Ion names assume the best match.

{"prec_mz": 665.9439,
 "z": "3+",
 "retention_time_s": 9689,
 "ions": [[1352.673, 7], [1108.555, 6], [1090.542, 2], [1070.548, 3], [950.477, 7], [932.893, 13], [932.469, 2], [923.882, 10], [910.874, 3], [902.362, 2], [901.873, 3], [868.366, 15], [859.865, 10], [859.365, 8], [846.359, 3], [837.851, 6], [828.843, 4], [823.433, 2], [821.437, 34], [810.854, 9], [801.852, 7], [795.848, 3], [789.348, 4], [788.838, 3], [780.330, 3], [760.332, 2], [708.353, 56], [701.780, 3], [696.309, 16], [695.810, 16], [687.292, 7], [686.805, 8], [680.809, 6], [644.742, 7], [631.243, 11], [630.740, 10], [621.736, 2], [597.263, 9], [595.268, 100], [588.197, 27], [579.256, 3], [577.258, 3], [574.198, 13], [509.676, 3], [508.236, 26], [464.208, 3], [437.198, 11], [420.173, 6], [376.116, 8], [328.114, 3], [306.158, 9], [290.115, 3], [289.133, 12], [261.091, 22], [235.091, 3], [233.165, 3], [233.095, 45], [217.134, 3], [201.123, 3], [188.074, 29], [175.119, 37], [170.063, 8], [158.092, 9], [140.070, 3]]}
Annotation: 175.119 is y1, 306.158 is y2, 437.198 is y3, 508.236 is y4, 595.268 is y5, 708.353 is y6, 821.437 is y7, 950.477 is y8, 1108.555 is y10, 1352.673 is y12, 760.332 is y13^2, 810.854 is y14^2, 868.366 is y15^2, 932.893 is y16^2, 261.091 is b2, 376.116 is b3, 158.092 is y1-NH3, 289.133 is y2-NH3, 420.173 is y3-NH3, 577.258 is y5-H2O, 932.469 is y8-H2O, 1090.542 is y10-H2O, 801.852 is y14-H2O^2, 859.365 is y15-H2O^2, 859.865 is y15-NH3^2, 923.882 is y16-H2O^2, 233.095 is a2, 201.123 is int LS, 290.115 is int SAM
Candidate: MEDTEPFSAELLSAMMR with a calcium ion in place of two protons (+37.947 Da) (unlocalised)
ID confidence: 0.90

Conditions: Sample: Mus musculus. Sample conditions: material: whole brain lysate immunoprecipitate; treatment: anti-Gαo IP, GDP; dose: 100 µM nucleotide; extract: gel plug in-gel tryptic digest. Peptides were produced with trypsin as the protease. Acquisition details: instrument Q Exactive Plus, fragmentation HCD.